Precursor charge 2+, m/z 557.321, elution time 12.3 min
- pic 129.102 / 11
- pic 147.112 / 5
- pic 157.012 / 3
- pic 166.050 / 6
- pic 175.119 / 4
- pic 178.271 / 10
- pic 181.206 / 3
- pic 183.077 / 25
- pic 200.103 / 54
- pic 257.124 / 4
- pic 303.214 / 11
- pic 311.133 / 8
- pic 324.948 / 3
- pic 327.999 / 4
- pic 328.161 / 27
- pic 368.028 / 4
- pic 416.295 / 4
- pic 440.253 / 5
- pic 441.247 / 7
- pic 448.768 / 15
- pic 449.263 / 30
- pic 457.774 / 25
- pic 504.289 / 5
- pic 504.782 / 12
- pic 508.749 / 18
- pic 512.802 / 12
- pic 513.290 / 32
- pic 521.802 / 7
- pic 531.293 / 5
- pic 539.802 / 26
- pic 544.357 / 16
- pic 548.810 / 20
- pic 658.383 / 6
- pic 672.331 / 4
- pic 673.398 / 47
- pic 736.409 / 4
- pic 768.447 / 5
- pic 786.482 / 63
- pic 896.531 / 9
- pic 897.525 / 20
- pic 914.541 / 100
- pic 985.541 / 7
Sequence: AQQLEQIRK
Estimated confidence: near certain
PTMs: none; Theoretical neutral mass: 1112.6302 Da; Share of listed intensity explained: 78%; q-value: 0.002; Protein match: Inositol-3-phosphate synthase 1 (Isyna1, Q9JHU9); Protein positions: 201-209; Residues the ladder does not order: none
Identified fragments: {"y7": 914.541, "y6": 786.482, "b2": 200.103, "y5": 673.398, "y8-17^2": 513.290, "y7-17^2": 449.263, "b3": 328.161, "y7^2": 457.774, "b2-17": 183.077, "precursor-17^2": 548.810, "y4": 544.357, "y7-18^2": 448.768, "y8-18^2": 512.802, "y2": 303.214, "y1-18": 129.102, "y7-18": 896.531, "b3-17": 311.133, "b4": 441.247, "y8^2": 521.802, "y1": 147.112, "y3": 416.295, "internal QQ": 257.124}

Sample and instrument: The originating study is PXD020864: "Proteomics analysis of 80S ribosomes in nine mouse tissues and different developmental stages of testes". This one is from Mus musculus. Digestion: trypsin. Acquired on Orbitrap Fusion Lumos with HCD.